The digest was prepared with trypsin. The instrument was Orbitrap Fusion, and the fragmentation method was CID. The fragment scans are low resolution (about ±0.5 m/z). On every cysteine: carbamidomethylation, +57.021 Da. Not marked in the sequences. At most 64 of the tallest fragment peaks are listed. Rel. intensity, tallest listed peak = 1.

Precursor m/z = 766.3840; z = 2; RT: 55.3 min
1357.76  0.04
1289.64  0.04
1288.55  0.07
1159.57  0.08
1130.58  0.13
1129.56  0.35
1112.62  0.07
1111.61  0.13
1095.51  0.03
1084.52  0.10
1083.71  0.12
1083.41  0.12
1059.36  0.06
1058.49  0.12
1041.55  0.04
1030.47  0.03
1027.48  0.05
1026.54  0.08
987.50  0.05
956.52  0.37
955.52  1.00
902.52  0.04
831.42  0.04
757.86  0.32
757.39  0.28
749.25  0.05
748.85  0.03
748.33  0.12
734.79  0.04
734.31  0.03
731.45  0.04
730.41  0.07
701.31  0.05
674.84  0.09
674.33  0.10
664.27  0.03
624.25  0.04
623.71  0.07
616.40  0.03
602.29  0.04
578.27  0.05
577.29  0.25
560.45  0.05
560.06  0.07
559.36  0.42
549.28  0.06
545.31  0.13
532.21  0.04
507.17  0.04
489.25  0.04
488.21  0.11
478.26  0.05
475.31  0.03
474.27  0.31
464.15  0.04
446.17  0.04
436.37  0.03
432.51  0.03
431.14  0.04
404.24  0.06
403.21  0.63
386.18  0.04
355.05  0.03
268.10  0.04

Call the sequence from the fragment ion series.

Neutral precursor mass: 1530.753 Da, from m/z 766.3840 at charge 2+.

y series, C-terminal end first, starting from the mass of water plus a proton (19.018):
y 403.21: +384.19 = an unresolved gap
y 474.27: +71.06 = A
y 545.31: +71.04 = A
y 616.40: +71.09 = A
y 730.41: +114.01 = N
y 955.52: +225.11 = a gap, perhaps K/Q + P
y 1026.54: +71.02 = A
y 1083.41: +56.87 = G
From the end of the y ladder to the whole peptide (MH+): 448.35 = an unresolved gap

b series, reading in from the N-terminus, initial value a proton (1.007):
b 577.29: +576.28 = an unresolved gap
b 674.33: +97.04 = P
b 987.50: +313.17 = an unresolved gap
b 1058.49: +70.99 = A
b 1129.56: +71.07 = A
b 1357.76: +228.20 = a gap, perhaps D + L/I, or E + V, or M + P, or N + N
What remains between the final b ion and the whole peptide (MH+, less water)? 155.99 = R

Joining the ladders at b 674.33 and y 730.41: 128.03 = K/Q

From these steps alone: [gap 448.35]GAP(K/Q)NAAA[gap 228.20]R.

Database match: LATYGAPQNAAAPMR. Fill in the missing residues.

LATY accounts for the 448.35 gap (calc. 448.232).
PM accounts for the 228.20 gap (calc. 228.093).
The whole peptide comes to 1530.761 Da, against 1530.753 measured.

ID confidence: 99%
Fragment ions: 268.10: b_3-H2O; 386.18: y_3-NH3; 403.21: y_3; 404.24: y_3 13C; 474.27: y_4; 475.31: y_4 13C; 488.21: b_5-H2O; 545.31: y_5; 549.28: a_6; 559.36: b_6-H2O; 577.29: b_6; 578.27: b_6 13C; 616.40: y_6; 674.33: b_7; 730.41: y_7; 731.45: y_7 13C; 757.86: prec-H2O²⁺; 955.52: y_9; 956.52: y_9 13C; 987.50: b_10; 1026.54: y_10; 1027.48: y_10 13C; 1041.55: b_11-NH3; 1058.49: b_11; 1059.36: b_11 13C; 1083.41: y_11; 1111.61: b_12-H2O; 1129.56: b_12; 1130.58: b_12 13C; 1357.76: b_14